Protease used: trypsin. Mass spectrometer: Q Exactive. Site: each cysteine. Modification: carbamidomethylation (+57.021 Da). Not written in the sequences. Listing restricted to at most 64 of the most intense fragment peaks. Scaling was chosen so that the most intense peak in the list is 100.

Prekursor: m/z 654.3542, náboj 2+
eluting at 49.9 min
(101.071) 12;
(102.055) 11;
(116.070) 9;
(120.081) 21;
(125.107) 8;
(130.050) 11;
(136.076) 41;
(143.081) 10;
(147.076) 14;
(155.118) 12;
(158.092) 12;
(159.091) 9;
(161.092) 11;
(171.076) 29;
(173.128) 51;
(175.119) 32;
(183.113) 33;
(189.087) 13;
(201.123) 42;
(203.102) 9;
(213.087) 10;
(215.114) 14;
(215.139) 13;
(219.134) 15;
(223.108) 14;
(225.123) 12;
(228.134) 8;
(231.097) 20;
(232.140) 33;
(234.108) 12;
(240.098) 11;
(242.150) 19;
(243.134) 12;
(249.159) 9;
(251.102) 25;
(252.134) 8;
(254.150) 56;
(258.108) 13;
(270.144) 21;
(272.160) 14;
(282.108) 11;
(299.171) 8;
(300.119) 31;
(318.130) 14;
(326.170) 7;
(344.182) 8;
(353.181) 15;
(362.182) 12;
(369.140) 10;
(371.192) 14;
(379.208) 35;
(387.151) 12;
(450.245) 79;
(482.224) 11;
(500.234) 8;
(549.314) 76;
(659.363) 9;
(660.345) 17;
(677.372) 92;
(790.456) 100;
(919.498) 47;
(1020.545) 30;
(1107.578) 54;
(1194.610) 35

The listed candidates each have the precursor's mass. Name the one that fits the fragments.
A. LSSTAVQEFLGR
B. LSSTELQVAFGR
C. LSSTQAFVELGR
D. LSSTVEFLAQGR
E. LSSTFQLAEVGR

LSSTELQVAFGR, labeled B. Matched b and y ions by option: 7 for A, 12 for B, 7 for C, 7 for D and 7 for E.

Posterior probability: 0.99
Fragment ions:
imm. Q	101.071
imm. E	102.055
imm. F	120.081
y1-NH3	158.092
ST-CO internal	161.092
ST-H2O internal	171.076
a2	173.128
y1	175.119
b2-H2O	183.113
ST internal	189.087
b2	201.123
TE-CO internal	203.102
TE-H2O internal	213.087
y2-NH3	215.114
EL-CO internal	215.139
EL-H2O internal	225.123
QV internal	228.134
TE internal	231.097
y2	232.140
LQ internal	242.150
EL internal	243.134
b3-H2O	270.144
QVA internal	299.171
STE-H2O internal	300.119
STE internal	318.130
TEL-H2O internal	326.170
TEL internal	344.182
y3-NH3	362.182
b4-H2O	371.192
y3	379.208
y4	450.245
b5-H2O	500.234
y5	549.314
y6-NH3	660.345
y6	677.372
y7	790.456
y8	919.498
y9	1020.545
y10	1107.578
y11	1194.610